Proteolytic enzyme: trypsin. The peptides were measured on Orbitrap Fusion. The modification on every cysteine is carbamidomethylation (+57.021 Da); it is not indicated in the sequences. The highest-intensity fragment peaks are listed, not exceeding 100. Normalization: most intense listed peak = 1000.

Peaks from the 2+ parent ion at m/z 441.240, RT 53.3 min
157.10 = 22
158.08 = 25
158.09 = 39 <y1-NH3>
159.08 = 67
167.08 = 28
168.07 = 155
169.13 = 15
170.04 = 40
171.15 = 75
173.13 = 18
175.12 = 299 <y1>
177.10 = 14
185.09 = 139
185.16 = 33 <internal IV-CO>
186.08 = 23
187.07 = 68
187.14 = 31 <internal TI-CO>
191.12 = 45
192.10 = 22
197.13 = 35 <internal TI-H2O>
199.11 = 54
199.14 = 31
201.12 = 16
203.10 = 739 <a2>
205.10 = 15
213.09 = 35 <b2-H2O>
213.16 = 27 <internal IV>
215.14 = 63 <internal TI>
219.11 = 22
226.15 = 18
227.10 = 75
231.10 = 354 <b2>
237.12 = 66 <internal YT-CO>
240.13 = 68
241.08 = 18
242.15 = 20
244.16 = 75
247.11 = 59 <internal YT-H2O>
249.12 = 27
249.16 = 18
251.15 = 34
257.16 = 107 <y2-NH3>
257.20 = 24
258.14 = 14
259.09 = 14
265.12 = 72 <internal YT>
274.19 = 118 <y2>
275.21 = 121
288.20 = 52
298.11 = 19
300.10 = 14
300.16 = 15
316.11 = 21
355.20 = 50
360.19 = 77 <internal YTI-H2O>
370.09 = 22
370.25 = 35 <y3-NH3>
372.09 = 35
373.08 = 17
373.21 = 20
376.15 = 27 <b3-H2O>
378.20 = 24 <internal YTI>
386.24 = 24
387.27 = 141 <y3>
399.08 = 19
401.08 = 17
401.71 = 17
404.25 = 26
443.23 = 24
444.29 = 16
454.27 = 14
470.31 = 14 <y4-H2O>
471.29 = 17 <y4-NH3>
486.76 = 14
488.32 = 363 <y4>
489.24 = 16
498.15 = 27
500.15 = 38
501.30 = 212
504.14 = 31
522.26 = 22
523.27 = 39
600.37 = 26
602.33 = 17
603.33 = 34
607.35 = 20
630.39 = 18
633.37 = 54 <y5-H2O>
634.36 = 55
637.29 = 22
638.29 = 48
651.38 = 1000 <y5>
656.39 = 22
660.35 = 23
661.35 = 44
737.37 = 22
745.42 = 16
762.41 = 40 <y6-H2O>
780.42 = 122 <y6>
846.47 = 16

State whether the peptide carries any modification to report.
No reportable modification.

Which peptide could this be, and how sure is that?
TEYTIVR
Estimated confidence: 0.99
Not ruled out: none